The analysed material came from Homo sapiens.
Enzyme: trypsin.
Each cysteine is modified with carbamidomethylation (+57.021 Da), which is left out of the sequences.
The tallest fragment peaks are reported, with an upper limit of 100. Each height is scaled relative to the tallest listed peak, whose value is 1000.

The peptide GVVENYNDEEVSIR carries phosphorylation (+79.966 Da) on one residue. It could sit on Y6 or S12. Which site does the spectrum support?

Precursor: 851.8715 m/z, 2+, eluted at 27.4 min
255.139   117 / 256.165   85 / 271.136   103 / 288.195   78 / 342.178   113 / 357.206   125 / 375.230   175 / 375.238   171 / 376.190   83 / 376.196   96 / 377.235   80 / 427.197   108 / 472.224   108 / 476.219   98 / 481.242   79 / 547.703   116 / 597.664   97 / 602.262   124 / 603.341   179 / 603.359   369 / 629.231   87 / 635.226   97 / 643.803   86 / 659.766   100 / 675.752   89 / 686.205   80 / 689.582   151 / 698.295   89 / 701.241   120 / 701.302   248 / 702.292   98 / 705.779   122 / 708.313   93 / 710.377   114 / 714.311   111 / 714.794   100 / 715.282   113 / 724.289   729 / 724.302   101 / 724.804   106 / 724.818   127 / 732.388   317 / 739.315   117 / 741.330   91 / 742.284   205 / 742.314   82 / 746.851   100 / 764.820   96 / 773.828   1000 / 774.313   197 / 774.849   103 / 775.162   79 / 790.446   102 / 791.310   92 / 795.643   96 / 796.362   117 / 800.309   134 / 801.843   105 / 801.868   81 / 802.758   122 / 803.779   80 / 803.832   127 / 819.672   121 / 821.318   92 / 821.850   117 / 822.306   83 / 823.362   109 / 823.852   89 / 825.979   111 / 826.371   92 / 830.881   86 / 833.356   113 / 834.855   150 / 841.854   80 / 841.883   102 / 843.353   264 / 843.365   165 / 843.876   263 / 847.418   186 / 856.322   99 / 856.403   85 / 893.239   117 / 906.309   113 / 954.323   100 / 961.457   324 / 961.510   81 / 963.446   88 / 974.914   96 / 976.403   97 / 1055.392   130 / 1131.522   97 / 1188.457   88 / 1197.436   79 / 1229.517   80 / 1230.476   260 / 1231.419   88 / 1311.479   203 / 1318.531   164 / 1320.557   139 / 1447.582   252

y6 at 732.388, b6 at 742.284 and y8 at 961.457 can be explained by Y6 but not by S12. The answer is Y6, corresponding to GVVENY[Phospho]NDEEVSIR.

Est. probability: 0.99
Interpreted peaks: 256.165 is b3, 375.238 is y3, 472.224 is y8-H2O²⁺, 481.242 is y8²⁺, 603.341 is y5, 659.766 is y10²⁺, 715.282 is y11-H2O²⁺, 724.289 is y11²⁺, 732.388 is y6, 742.284 is b6, 764.820 is y12-H2O²⁺, 773.828 is y12²⁺, 823.362 is y13²⁺, 843.353 is p-NH3²⁺, 847.418 is y7, 856.322 is b7, 954.323 is b8-NH3, 961.457 is y8, 1311.479 is b11-NH3, 1318.531 is y10, 1447.582 is y11